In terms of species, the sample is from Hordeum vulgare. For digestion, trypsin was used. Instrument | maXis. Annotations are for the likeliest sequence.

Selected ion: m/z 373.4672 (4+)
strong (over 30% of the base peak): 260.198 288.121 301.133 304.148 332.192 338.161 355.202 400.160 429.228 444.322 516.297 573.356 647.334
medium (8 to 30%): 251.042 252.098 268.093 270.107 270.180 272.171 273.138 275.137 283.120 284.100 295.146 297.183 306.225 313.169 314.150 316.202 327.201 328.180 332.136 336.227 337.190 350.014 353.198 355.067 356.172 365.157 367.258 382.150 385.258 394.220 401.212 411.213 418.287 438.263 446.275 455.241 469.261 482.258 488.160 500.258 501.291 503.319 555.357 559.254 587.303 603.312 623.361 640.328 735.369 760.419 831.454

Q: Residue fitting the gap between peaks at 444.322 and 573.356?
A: The gap comes to 129.034. The residue that fits is glutamate (E), residue mass 129.043.

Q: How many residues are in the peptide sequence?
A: A total of 13 residues.

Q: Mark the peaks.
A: 260.198 = y2 +IK, 444.322 = y4 +AI, 573.356 = y5 +E, 429.228 = b3 +KYH, 500.258 = b4 +A, 647.334 = b5 +F, 760.419 = b6 +L, 831.454 = b7 +A, 411.213 = b11^3, 555.357 = y5-H2O, 275.137 = b2-NH3, 482.258 = b4-H2O, 288.121 = internal-ASE, 356.172 = internal-HAF, 469.261 = internal-HAFL

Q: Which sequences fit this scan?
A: KYHAFLASEAIIK
Reliability: near certain

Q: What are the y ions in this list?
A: y2, y4 and y5.

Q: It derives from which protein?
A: Ribosomal protein (LOC123444833, A0A8I6WUQ1), residues 105 to 117 (other genes whose proteins hold it: 2).

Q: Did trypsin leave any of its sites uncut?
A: After K1; 1 in total.

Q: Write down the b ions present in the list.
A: b3, b4, b5, b6, b7 and b11.